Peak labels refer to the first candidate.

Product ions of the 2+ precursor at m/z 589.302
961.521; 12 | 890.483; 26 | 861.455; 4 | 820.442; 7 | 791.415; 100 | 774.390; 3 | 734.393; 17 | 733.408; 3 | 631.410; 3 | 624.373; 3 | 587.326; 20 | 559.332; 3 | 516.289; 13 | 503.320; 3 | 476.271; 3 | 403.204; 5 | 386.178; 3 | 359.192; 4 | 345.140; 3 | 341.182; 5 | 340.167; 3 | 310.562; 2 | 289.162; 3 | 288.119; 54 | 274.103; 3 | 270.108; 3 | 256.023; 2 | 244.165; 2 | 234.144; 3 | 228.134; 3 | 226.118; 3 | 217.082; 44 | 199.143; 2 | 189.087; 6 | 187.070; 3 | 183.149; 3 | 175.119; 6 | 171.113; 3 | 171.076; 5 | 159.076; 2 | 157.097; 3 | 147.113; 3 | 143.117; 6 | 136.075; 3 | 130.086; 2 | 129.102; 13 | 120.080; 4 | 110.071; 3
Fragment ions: 120.080 = immonium F; 129.102 = int VG-CO; 143.117 = int AV-CO; 157.097 = int VG; 159.076 = int DA-CO; 171.113 = int AV; 175.119 = y1; 187.070 = int DA; 189.087 = a2; 217.082 = b2; 228.134 = int IN; 270.108 = b3-H2O; 288.119 = b3; 289.162 = y2; 386.178 = y3-NH3; 403.204 = y3; 516.289 = y4; 587.326 = y5; 734.393 = y6; 774.390 = y7-NH3; 791.415 = y7; 890.483 = y8; 961.521 = y9
Candidates: {"TDAVGFAINNR": "very strong, 99%"}
Matched intensity: 82%; Protein: Kelch repeat-containing protein (Fjoh_1683, A5FJA8); Observed mass: 1176.589 Da

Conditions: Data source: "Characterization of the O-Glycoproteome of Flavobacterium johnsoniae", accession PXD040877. The sample was prepared from Flavobacterium johnsoniae UW101. The sample: strain: UW101; extract: SDS-PAGE gel bands, trypsin digest. Protease used: trypsin. Acquired on Orbitrap Fusion Lumos.